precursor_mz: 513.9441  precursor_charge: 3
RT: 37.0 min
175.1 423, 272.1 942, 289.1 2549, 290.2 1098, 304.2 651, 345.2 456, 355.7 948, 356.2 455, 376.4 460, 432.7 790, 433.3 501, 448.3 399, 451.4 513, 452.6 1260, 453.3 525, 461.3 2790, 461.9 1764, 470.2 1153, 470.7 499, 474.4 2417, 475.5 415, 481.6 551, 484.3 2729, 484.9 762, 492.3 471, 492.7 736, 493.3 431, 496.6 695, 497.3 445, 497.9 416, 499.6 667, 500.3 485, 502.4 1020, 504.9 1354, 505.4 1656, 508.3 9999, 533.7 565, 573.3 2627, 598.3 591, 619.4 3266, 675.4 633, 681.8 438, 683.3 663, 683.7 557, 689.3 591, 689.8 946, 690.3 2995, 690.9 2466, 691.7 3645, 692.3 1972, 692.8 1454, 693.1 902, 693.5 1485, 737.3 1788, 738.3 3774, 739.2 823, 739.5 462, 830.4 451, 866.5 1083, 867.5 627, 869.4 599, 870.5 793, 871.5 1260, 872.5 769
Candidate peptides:
#1 (+304.21)-ANEPNHVELGR, firm
PTMs: a TMTpro tag on the N-terminus
Elemental formula: C59[13C]7H107N19[15N]2O21
Monoisotopic mass: 1538.8126 Da
Error: -1.4 ppm
Intensity explained: 34%
Observed mass: 1538.810 Da
Order not fixed by the main ion series: N2-E3, P4-N5, L9-G10
Peaks accounted for: 175.1 is y1; 345.2 is y3; 474.4 is y4; 573.3 is y5; 355.7 is y6++; 461.3 is y8++; 376.4 is b1; 619.4 is b3; 830.4 is b5; 484.3 is b6++; 598.3 is b8++; 508.3 is precursor-H2O+++; 475.5 is y4 13C

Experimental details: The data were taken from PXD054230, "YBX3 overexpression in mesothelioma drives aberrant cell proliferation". Species of origin: Homo sapiens. Sample conditions: material: cultured cells; mixed conditions: mesothelioma patient-derived cell lines 7T, 8T, 13T and healthy primary control cells. Peptides were produced with trypsin as the protease. Fragmentation by CID; spectra measured on Orbitrap Fusion Lumos. Fragments were measured at unit resolution, so match them within 0.5 m/z.